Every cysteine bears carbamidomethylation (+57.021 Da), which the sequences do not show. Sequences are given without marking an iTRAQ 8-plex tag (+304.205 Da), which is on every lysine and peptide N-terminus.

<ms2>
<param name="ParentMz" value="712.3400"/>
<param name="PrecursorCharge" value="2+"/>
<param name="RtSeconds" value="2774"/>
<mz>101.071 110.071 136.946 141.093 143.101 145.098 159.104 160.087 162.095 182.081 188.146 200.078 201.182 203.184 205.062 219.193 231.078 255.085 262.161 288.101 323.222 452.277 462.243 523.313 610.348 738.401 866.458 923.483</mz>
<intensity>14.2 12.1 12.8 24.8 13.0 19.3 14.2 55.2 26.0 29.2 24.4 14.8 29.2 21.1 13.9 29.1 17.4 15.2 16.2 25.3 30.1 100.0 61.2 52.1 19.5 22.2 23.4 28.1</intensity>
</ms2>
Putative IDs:
* FASQQGM[+15.9949]TAY [near certain]
Modifications: oxidation on M7; Mass error: -7.1 ppm; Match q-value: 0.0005; Neutral mass: 1422.665 Da; Termini: one end was not made by the enzyme; Order taken from the database: M7-A9
Peak labels:
b1: 452.277
b2: 523.313
y1: 182.081
b6: 923.483
b5: 866.458
b4: 738.401
b3: 610.348
immonium Q: 101.071

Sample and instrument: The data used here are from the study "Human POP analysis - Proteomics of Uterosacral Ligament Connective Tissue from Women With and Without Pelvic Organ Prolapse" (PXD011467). The sample was taken from Homo sapiens. Tissue ground in liquid nitrogen, extracted in SDS/DTT/Tris buffer at 95 °C with sonication, tryptic digestion, iTRAQ labelling, LC-MS/MS on a Q Exactive. Experimental condition: material: uterosacral ligament connective tissue. The proteins had been digested by trypsin. The peptides were measured on Q Exactive.